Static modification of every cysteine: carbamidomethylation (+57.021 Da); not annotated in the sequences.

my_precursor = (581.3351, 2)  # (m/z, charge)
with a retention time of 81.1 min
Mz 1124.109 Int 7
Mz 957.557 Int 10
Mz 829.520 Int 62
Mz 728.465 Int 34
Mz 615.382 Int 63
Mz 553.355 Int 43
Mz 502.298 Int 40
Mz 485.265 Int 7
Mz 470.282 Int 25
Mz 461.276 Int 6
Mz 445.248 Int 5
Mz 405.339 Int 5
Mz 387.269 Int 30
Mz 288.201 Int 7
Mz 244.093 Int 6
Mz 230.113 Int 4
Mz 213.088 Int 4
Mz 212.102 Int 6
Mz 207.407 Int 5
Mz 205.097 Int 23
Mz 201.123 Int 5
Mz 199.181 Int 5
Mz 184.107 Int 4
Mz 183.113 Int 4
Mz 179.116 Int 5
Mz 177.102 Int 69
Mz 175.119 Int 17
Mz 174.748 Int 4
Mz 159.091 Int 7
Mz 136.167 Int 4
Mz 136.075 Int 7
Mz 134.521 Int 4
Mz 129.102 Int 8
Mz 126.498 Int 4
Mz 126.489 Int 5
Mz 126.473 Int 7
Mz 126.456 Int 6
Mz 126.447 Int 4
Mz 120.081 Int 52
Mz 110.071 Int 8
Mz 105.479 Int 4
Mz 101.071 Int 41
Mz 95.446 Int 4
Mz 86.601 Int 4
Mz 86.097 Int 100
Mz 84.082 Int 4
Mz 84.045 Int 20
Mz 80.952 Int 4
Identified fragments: 175.119 = y1 +R, 288.201 = y2 +L, 387.269 = y3 +V, 502.298 = y4 +D, 615.382 = y5 +L, 728.465 = y6 +L, 829.520 = y7 +T, 205.097 = b2 +GF, 485.265 = y4-17, 470.282 = y8-18^2+, 177.102 = a2, 212.102 = QT-18 internal, 230.113 = QT internal, 84.045 = immonium Q-17, 86.097 = immonium L/I, 101.071 = immonium Q, 120.081 = immonium F
Interpretation: GFQTLLDVLR - almost certain, 99%
PTMs: none
Monoisotopic mass: 1160.6554 Da
Error: +0.2 ppm
Backbone bonds with an ion: 8 of 9

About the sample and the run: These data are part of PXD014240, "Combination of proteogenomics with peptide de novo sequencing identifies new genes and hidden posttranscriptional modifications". This one is from Sordaria macrospora. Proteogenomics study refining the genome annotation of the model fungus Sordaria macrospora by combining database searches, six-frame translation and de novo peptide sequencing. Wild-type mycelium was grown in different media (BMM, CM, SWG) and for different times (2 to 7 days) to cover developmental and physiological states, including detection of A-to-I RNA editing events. Recorded for this sample: strain: R19027 (wild type); genotype: wild type; genome: PRJNA391581; material: mycelium; time: 7 days; medium: BMM liquid medium; method: trypsin digestion, pH 8. The digest was prepared with trypsin.